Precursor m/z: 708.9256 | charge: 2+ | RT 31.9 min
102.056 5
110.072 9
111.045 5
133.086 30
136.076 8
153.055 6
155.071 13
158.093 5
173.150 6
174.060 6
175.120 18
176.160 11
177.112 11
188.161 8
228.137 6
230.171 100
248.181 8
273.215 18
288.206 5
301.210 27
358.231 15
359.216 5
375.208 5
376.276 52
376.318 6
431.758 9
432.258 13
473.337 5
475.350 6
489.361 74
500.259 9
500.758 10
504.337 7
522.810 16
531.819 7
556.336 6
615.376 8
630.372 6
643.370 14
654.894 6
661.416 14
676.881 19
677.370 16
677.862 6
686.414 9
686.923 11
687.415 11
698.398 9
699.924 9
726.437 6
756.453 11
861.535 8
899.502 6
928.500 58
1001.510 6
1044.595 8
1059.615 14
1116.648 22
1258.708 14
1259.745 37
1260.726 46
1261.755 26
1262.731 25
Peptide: [TMT6plex]-AGPTSLGDIK[TMT6plex] [99%]
PTMs: a TMT 6/10/11-plex tag on the N-terminus and a TMT 6/10/11-plex tag on K10; Calculated monoisotopic mass: 1415.8390 Da; Precursor mass error: -1.6 ppm; Share of listed intensity explained: 45%; Cleavages seen: 7 of 9; Organism: Mus musculus; Order taken from the database: P3-T4, G7-D8
Annotation: tag ion = 230.171, a1 = 273.215, b1 = 301.210, b2 = 358.231, y1 = 376.276, y2 = 489.361, b4 = 556.336, b5 = 643.370, y4 = 661.416, parent-H2O++ = 699.924, b6 = 756.453, y6 = 861.535, b8 = 928.500, y8 = 1059.615, y9 = 1116.648

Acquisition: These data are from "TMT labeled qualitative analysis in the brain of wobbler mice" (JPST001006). Species: Mus musculus. Experimental condition: material: brain; tmt mix: wobbler and wild type; fraction: 12. Cleavage enzyme: trypsin. Instrument: Q Exactive.